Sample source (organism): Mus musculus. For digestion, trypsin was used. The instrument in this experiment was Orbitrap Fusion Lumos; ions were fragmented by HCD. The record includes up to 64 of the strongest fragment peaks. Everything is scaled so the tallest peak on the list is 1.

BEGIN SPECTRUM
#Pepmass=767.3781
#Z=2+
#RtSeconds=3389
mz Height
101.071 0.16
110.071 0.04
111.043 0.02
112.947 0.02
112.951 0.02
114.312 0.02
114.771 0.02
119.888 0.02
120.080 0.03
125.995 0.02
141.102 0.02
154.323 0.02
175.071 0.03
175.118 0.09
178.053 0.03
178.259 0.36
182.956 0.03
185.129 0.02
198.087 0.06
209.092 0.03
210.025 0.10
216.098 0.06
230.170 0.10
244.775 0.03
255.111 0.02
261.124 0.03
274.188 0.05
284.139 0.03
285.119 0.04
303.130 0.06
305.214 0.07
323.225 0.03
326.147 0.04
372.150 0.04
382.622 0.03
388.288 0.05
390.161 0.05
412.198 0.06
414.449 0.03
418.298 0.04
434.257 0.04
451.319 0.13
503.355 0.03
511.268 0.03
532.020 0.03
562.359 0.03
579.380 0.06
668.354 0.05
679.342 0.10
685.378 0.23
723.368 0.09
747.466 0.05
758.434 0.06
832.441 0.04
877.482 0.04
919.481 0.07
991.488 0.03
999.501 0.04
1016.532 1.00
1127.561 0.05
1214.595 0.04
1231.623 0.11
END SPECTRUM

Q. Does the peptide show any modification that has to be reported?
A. No, there is none to report.

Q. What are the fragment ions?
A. 175.118 y1, 274.188 y2, 685.378 y5, 832.441 y6, 919.481 y7, 1016.532 y8, 1231.623 y10, 175.071 b2, 303.130 b3, 390.161 b4, 668.354 y5-NH3, 999.501 y8-NH3, 1127.561 y9-NH3, 1214.595 y10-NH3, 285.119 b3-H2O, 372.150 b4-H2O, 198.087 int SQ-H2O, 216.098 int SQ, 284.139 int PW, 412.198 int PWQ, 511.268 int PWQV, 101.071 immonium Q, 120.080 immonium F

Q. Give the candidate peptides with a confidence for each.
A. SSQSQPSFPWQVR, probability 0.99